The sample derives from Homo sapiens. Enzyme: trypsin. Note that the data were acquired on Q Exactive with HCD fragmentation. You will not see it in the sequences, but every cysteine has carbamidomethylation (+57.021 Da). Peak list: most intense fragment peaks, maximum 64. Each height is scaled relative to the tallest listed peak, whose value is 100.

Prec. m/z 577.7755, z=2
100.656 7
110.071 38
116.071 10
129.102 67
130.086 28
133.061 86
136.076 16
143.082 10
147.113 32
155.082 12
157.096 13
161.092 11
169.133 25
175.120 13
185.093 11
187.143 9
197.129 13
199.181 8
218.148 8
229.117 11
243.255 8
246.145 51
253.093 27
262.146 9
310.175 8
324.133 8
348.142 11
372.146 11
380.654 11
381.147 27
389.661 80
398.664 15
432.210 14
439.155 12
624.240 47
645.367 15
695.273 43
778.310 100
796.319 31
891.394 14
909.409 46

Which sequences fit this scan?
HDADGQATLLN 0.99

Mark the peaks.
- immonium H, 110.071
- y1, 133.061
- y2-17, 229.117
- y2, 246.145
- b2, 253.093
- b3, 324.133
- b7^2, 348.142
- b8-18^2, 389.661
- b8^2, 398.664
- b4, 439.155
- b6, 624.240
- b7, 695.273
- b8-18, 778.310
- b8, 796.319
- b9-18, 891.394
- b9, 909.409

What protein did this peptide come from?
26S proteasome non-ATPase regulatory subunit 3 (PSMD3, O43242), residues 242 to 252.